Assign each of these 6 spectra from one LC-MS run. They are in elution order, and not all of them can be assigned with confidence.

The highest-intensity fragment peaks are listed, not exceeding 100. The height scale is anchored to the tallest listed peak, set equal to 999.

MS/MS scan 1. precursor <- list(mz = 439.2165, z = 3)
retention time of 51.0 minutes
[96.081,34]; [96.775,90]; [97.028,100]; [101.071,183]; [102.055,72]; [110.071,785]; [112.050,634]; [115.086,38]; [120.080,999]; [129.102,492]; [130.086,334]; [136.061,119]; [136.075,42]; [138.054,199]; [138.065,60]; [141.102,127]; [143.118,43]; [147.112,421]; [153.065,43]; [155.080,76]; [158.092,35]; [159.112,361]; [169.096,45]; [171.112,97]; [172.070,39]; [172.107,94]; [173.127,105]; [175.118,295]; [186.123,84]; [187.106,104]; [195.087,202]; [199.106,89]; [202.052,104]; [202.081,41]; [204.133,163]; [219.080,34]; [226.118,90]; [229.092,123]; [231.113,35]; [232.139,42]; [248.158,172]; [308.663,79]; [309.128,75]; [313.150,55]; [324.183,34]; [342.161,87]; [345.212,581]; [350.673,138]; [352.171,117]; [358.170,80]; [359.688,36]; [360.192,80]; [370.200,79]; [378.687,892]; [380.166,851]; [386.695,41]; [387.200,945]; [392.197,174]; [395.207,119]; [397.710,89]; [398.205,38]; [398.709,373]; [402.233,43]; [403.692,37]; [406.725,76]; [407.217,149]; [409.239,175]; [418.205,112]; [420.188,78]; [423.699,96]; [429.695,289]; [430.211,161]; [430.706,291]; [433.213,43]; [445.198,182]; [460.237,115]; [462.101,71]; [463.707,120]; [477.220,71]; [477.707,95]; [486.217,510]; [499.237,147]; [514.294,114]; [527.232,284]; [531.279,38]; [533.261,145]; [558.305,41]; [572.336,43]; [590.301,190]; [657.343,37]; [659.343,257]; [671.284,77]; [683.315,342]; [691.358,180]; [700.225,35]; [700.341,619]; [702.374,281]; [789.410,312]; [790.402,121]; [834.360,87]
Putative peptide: HGGGAFSGK[+57.0215]DPTK
Estimated probability: 75%
Close rivals: something else (prob. 25%)
Assigned peaks:
ion	m/z
imm(F)	120.080
b5	380.166
imm(H)	110.071
y3	345.212
b10 2+	486.217
y1-H2O	129.102
y1	147.112
y1-NH3	130.086
y7	789.410
b6	527.232
y6	702.374
b2	195.087
y2	248.158
a6	499.237
y7 2+	395.207
a5	352.171
y4	460.237
b10-NH3 2+	477.707
internal-GK[+57.0215]D	358.170
b9-NH3 2+	420.188
b8	671.284
b4	309.128
prec-H2O 3+	433.213
y7-NH3 2+	386.695
internal-GGG	172.070

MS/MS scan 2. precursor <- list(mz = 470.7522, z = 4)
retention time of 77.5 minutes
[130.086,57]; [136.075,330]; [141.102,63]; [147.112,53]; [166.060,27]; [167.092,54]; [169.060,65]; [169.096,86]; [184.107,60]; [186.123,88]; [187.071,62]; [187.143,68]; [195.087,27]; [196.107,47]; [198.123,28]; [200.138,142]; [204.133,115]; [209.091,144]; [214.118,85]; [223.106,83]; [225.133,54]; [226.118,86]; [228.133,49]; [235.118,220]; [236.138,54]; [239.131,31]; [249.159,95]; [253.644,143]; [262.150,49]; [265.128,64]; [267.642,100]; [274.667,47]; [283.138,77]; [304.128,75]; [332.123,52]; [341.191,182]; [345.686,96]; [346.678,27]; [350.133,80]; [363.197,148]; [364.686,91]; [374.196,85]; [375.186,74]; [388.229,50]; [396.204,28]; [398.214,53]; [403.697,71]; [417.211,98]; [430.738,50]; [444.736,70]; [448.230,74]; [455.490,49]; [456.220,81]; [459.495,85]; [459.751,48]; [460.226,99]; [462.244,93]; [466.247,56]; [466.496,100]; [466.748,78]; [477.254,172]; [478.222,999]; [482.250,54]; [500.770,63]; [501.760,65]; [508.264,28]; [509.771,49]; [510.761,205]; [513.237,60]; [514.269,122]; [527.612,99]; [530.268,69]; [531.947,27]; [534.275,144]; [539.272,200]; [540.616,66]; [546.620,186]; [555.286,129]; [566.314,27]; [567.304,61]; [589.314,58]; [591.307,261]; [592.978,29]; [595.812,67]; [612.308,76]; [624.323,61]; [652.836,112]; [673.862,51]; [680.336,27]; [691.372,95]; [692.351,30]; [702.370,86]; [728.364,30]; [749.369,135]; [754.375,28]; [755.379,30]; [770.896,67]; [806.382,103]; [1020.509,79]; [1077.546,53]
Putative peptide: NKPHVNIGTIGH[+57.0215]VDHGK
Estimated probability: 35%
Close rivals: NKPHVNIGTIGHVDH[+57.0215]GK (prob. 10%); NKPH[+57.0215]VNIGTIGHVDHGK (prob. 10%); NKPHVNIGTIGHVD[+57.0215]HGK (prob. 5%); something else (prob. 40%)
Assigned peaks for the leading candidate:
ion	m/z
y9 2+	510.761
y10 2+	539.272
y15 3+	546.620
y3	341.191
b4	477.254
y6	749.369
y5	555.286
y14 3+	514.269
y2	204.133
y12 2+	652.836
y7	806.382
prec-NH3 4+	466.496
b4-NH3	460.226
b6 2+	345.686
y2-H2O	186.123
y13 2+	702.370
b2-NH3	226.118
y4	456.220
y9	1020.509
prec-NH3 4+ isotope	466.748
internal-PHVN	448.230
y6 2+	375.186
y7 2+	403.697
y10-H2O 2+	530.268
y11 2+	595.812
y14 2+	770.896
y9-H2O 2+	501.760
y16 3+	589.314
y1-NH3	130.086
prec-H2O 4+	466.247
b2-H2O	225.133
y1	147.112
y10	1077.546
b8 2+	430.738
b4 2+	239.131
b11 2+	566.314

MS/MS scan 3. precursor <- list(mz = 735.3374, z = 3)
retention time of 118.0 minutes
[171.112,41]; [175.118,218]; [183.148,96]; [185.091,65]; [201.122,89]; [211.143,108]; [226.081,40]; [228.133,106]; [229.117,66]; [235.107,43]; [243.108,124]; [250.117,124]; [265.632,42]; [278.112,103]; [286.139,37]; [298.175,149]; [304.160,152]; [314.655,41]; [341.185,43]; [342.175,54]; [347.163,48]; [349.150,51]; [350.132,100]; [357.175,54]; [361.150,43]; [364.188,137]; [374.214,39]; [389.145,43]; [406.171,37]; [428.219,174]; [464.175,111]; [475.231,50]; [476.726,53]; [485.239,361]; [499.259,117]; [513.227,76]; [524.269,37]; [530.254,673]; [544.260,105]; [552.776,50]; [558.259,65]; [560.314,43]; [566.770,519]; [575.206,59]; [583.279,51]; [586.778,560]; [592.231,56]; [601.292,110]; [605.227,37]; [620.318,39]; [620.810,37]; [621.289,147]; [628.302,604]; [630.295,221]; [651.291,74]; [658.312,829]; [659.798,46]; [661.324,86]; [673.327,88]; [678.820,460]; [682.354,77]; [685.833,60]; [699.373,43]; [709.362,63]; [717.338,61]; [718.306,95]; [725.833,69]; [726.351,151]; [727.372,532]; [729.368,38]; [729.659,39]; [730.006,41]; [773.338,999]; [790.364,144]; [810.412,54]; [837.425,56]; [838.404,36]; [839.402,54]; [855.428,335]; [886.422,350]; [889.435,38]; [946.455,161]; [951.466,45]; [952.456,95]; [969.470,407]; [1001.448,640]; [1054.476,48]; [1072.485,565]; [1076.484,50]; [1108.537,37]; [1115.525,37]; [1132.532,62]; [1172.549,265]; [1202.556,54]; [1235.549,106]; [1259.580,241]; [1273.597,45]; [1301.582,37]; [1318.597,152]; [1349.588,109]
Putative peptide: K[+114.0317]GQAEVQNYADIDGAPEER
Estimated probability: 55%
Close rivals: something else (prob. 45%)
Assigned peaks:
ion	m/z
y7	773.338
y6	658.312
y4	530.254
y9	1001.448
b5	628.302
y10	1072.485
b6	727.372
b9 2+	566.770
b8	969.470
b8 2+	485.239
y8	886.422
b7	855.428
y1	175.118
b3	428.219
b11	1318.597
y2	304.160
b6 2+	364.188
internal-QN	243.108
internal-NY-CO	250.117
b4	499.259
internal-NYAD	464.175
y5	601.292
y12	1349.588
y11	1235.549
internal-VQ	228.133
internal-NY	278.112
internal-YAD	350.132
internal-EV-CO	201.122
y4-NH3	513.227
b11-NH3 2+	651.291
internal-EV	229.117
b9-NH3 2+	558.259
b6-H2O	709.362
b9	1132.532
b7-H2O	837.425
internal-VQN	342.175
internal-EVQ	357.175
b8-NH3 2+	476.726
internal-NYA	349.150
y5-H2O	583.279
y10-H2O	1054.476
b11 2+	659.798
b8-H2O	951.466
internal-YA	235.107
y4 2+	265.632
b5 2+	314.655
prec-NH3 3+	729.659
internal-IDG	286.139
internal-QNY	406.171
b11-NH3	1301.582
b7-NH3	838.404

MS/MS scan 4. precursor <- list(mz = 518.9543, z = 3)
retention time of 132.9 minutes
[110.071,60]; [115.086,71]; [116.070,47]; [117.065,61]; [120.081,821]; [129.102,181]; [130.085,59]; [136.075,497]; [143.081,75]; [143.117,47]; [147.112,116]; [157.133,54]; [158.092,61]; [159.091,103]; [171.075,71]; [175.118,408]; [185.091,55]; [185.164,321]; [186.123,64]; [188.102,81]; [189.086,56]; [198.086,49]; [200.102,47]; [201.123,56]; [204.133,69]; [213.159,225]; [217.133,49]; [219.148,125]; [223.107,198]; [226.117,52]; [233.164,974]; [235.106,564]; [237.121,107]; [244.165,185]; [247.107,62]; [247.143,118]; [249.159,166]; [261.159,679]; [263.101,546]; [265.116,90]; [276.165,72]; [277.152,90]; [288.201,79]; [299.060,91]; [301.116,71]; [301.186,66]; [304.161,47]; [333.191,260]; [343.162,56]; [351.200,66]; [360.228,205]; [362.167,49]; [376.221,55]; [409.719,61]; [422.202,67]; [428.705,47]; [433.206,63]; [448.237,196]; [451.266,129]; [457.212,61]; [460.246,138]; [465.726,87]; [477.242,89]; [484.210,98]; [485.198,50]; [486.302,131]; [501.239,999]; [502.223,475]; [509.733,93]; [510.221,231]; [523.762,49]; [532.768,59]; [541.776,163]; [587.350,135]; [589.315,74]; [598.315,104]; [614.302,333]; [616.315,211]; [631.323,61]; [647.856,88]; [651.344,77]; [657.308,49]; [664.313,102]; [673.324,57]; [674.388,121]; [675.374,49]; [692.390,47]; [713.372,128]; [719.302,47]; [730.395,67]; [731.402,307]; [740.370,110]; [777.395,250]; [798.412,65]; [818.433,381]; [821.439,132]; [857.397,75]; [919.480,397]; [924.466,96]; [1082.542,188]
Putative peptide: LFVLYTSGSTGK[+57.0215]PK
Estimated probability: 70%
Close rivals: something else (prob. 30%)
Assigned peaks:
ion	m/z
a2	233.164
imm(F)	120.081
b2	261.159
imm(Y)	136.075
y9	919.480
y8	818.433
y7	731.402
b3	360.228
y10	1082.542
y2	244.165
y1-H2O	129.102
y10 2+	541.776
y9 2+	460.246
y5	587.350
y4	486.302
y6	674.388
y1	147.112
y11 2+	598.315
y12 2+	647.856
y11-H2O 2+	589.315
y8 2+	409.719
y1-NH3	130.085
y10-H2O 2+	532.768
internal-VLY	376.221

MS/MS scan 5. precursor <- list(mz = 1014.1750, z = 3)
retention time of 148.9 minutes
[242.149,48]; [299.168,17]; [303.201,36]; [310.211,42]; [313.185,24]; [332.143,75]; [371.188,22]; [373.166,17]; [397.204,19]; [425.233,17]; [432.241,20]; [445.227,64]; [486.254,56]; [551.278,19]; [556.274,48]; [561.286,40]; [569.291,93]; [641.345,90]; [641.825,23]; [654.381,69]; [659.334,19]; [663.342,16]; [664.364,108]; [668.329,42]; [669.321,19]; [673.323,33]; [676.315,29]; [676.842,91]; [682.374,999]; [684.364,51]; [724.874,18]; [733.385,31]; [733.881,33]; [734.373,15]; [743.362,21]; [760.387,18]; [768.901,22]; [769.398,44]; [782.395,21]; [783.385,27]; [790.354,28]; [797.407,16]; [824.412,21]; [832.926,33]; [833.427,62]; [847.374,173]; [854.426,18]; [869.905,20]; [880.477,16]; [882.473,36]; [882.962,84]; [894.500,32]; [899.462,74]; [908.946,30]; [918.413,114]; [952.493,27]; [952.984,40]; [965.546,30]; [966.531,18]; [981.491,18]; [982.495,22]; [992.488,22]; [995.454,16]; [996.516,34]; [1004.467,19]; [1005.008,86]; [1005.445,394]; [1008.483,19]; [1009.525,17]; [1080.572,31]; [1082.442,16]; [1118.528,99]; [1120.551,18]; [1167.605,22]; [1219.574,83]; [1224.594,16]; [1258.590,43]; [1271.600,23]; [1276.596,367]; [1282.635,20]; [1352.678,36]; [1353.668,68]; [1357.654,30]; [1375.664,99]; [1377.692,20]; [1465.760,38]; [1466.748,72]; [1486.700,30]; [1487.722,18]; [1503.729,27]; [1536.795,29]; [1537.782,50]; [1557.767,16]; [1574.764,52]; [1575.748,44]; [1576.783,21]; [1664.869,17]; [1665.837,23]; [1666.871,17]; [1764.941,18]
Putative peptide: IQENAKPIADSN[+0.9840]AIAQVGTISAGNDEEVGK
Estimated probability: 70%
Close rivals: IQENAKPIADSNAIAQVGTISAGNDEEVGK isolated at M+1 (prob. 25%)
Assigned peaks for the leading candidate:
ion	m/z
y10	1005.445
y13	1276.596
y8	847.374
y9	918.413
y14	1375.664
y11	1118.528
b17 2+	882.962
y12	1219.574
b14	1466.748
b13	1353.668
b16 2+	833.427
y16	1574.764
b6	684.364
b15	1537.782
b5	556.274
b2	242.149
b15 2+	769.398
y13-H2O	1258.590
b13-H2O 2+	668.329
b19-H2O 2+	952.984
y5	561.286
y3	303.201
b14 2+	733.881
b8	894.500
b10	1080.572
y15-NH3	1486.700
y14-H2O	1357.654
b9	965.546
y6	676.315
y7	790.354
y15	1503.729
internal-IAQ	313.185
b16	1665.837
b12 2+	641.825
b3	371.188
b11	1167.605
y15-H2O 2+	743.362
b16-H2O 2+	824.412
b12	1282.635
y4	432.241
internal-PIAD	397.204
prec-NH3 3+	1008.483
b14-H2O 2+	724.874
b15-H2O 2+	760.387
b20-H2O 2+	1009.525
internal-AQV	299.168

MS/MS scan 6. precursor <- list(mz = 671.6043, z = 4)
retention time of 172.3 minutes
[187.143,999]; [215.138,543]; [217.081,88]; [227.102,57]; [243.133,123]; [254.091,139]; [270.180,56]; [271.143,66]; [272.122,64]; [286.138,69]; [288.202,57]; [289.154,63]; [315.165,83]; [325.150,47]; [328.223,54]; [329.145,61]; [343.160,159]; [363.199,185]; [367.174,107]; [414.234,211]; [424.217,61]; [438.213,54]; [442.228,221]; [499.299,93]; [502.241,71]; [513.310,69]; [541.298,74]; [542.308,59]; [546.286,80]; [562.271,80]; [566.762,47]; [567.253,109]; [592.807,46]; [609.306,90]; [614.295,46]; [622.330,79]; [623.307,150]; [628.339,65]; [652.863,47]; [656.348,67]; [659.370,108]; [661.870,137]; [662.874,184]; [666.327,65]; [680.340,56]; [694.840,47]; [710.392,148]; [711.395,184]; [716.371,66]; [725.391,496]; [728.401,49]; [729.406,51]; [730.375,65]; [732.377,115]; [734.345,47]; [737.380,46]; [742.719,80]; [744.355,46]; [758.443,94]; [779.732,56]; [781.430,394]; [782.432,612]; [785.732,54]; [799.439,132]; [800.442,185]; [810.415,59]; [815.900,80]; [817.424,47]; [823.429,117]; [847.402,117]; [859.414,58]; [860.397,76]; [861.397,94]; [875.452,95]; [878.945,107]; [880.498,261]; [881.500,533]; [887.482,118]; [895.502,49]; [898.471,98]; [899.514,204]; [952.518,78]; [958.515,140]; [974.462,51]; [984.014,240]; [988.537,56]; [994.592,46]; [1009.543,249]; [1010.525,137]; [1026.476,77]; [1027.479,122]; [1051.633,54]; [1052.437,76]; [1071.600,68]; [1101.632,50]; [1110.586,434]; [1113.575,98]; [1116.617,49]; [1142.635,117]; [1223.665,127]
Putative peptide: TLLETGTPIHGMAHITGGGLPENLPR isolated at M+1
Estimated probability: 99%
Close rivals: none
Calculated mass: 2681.3959 Da; Backbone bonds with an ion: 14 of 25; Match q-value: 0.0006
Assigned peaks:
ion	m/z
a2	187.143
b2	215.138
y6	725.391
y11	1110.586
y10	1009.543
y19 2+	984.014
y6 2+	363.199
y12	1223.665
y24 3+	823.429
y17 2+	878.945
y22 2+	1113.575
y4	499.299
y22 3+	742.719
y9	952.518
y19 3+	656.348
b7	716.371
y5	628.339
b14 2+	730.375
y16 2+	810.415
b3	328.223
y23 3+	785.732
y8	895.502

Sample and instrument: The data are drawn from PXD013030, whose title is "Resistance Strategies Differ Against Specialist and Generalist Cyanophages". The proteins underwent trypsin digestion. Instrument: Q Exactive, HCD.